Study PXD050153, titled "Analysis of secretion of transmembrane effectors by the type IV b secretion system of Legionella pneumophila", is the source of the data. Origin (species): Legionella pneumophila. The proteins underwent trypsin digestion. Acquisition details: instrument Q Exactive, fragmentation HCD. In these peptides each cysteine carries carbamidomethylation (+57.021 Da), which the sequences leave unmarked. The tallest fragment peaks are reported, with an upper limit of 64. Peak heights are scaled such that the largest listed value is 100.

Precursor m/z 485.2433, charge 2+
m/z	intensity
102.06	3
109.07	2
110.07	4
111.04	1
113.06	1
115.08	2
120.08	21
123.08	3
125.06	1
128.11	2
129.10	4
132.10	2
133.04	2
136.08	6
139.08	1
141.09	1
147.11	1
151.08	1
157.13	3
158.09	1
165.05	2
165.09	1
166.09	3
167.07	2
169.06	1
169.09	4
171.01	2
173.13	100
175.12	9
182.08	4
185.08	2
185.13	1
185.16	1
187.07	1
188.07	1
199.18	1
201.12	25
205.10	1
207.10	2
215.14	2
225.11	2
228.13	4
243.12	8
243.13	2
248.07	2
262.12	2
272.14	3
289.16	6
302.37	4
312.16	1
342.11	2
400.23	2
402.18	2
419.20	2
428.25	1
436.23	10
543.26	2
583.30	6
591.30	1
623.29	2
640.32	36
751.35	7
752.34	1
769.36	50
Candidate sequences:
  SLEGFFNR, 99%
Monoisotopic mass: 968.4716 Da | Precursor error: +0.5 ppm | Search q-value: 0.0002 | Protein match: Outer membrane beta-barrel protein (JBJ86_02645, A0AAN5PHE2) | Location: 97-104 | Measured neutral mass: 968.472 Da
Identified fragments: Imm-E at 102.06, Imm-F at 120.08, y1-NH3 at 158.09, int EG-H2O at 169.06, a2 at 173.13, y1 at 175.12, int EG at 187.07, b2 at 201.12, int GF at 205.10, int LE-CO at 215.14, int LE at 243.13, int FN at 262.12, y2-NH3 at 272.14, y2 at 289.16, b3-H2O at 312.16, y3-NH3 at 419.20, y3 at 436.23, y4 at 583.30, y5-NH3 at 623.29, y5 at 640.32, y6-H2O at 751.35, y6-NH3 at 752.34, y6 at 769.36